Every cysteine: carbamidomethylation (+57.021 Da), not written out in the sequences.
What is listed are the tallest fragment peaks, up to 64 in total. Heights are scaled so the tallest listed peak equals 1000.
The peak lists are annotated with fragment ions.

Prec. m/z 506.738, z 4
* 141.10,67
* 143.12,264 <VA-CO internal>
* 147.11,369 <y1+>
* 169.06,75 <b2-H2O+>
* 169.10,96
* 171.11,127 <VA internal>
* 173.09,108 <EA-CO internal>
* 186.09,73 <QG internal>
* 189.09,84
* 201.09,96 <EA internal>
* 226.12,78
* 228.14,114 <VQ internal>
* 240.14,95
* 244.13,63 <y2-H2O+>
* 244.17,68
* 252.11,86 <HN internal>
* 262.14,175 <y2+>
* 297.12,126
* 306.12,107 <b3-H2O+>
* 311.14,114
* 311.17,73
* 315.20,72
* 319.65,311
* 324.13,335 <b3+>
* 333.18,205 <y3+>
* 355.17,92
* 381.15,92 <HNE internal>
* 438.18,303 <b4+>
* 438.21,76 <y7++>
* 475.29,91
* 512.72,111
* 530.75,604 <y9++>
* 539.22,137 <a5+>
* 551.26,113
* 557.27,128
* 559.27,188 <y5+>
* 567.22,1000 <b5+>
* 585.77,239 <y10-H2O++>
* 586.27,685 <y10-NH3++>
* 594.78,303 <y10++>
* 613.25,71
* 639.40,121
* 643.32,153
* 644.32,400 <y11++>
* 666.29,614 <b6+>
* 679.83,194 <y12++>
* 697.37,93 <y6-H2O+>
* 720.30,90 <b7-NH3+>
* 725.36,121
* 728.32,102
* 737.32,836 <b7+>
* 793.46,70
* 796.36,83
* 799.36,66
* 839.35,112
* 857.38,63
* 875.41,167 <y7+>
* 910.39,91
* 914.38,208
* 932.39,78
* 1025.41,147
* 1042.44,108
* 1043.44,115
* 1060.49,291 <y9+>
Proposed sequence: DAHNEVAVQGQCRPEADK
P(correct): 99%
Modifications: only the fixed ones
Chemical formula: C81H130N28O31S
Calculated monoisotopic mass: 2022.9178 Da
Matched intensity: 71%
Bond coverage: 12 of 17
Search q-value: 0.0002
Protein: Ubiquitin carboxyl-terminal hydrolase (UCHL1, A0A671YXK2)
Location: 138-155
Residues the ladder does not order: D1-H3, G10-Q11, C12-R13, P14-E15

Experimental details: In terms of species, the sample is from Sparus aurata. Recorded for this sample: material: skin mucus; treatment: hypoxia. Peptides were produced with trypsin as the protease. Data were collected on Q Exactive.